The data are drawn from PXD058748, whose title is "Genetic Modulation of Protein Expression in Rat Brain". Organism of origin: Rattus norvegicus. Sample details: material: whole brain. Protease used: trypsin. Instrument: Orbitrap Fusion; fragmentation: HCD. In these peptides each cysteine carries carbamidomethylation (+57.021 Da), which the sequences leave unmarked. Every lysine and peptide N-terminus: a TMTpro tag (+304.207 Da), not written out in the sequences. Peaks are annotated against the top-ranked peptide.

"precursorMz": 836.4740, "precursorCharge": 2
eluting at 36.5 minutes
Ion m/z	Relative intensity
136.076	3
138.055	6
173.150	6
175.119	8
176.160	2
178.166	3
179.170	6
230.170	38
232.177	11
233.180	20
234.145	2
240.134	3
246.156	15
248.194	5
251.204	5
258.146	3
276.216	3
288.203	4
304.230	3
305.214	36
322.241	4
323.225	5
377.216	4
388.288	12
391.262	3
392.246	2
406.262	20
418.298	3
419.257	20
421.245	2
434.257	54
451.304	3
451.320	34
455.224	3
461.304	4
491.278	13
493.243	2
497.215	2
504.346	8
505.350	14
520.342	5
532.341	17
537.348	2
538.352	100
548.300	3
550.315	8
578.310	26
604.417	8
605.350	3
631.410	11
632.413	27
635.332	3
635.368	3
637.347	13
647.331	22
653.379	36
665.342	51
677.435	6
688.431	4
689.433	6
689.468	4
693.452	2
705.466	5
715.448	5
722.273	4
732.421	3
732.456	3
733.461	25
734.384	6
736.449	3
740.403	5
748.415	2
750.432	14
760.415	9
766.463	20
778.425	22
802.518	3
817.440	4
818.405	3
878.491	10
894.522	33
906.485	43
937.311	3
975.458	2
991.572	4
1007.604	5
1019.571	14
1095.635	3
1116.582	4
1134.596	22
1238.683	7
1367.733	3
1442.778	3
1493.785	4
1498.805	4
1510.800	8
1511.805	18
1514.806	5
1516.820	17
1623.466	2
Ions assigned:
- 451.32: y1
- 538.35: y2
- 653.38: y3
- 766.46: y4
- 419.26: y5²⁺
- 894.52: y6
- 1007.60: y7
- 1238.68: y10
- 434.26: b1
- 491.28: b2
- 578.31: b3
- 665.34: b4
- 778.43: b5
- 906.49: b7
- 1019.57: b8
- 1134.60: b9
- 520.34: y2-H2O
- 635.37: y3-H2O
- 647.33: b4-H2O
- 760.42: b5-H2O
- 817.44: b6-H2O
- 1116.58: b9-H2O
- 406.26: a1
- 550.32: a3
- 637.35: a4
- 750.43: a5
- 878.49: a7
- 991.57: a8
- 240.13: int. SIG-H2O
- 258.15: int. SIG
- 305.21: tag ion
Leading candidate: EGSSIGAIDSK (99%)
Elemental formula: C59[13C]14H124N14[15N]4O25; Calculated mass: 1670.9336 Da; Error: -0.1 ppm; Bonds covered: 10 of 10; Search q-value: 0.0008; Measured neutral mass: 1670.933 Da